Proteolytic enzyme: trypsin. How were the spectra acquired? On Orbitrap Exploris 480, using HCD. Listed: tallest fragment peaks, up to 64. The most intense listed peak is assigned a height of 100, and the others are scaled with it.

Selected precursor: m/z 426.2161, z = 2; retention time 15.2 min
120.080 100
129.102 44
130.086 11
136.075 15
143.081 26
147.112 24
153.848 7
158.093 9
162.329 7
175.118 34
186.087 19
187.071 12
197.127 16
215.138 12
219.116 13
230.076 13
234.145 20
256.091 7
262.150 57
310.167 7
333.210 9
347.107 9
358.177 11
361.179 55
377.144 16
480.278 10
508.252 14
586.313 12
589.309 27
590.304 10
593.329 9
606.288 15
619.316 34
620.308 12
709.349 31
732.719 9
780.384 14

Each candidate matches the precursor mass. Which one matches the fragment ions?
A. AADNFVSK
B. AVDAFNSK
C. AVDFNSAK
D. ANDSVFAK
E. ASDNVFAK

Chosen: A (AADNFVSK). The number of matched b and y ions is 7 for A, 3 for B, 2 for C, 3 for D and 2 for E.

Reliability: confident
Annotation: 147.112 -> y1, 234.145 -> y2, 333.210 -> y3, 480.278 -> y4, 709.349 -> y6, 780.384 -> y7, 143.081 -> b2, 129.102 -> y1-18, 130.086 -> y1-17, 377.144 -> int DNF, 120.080 -> imm(F)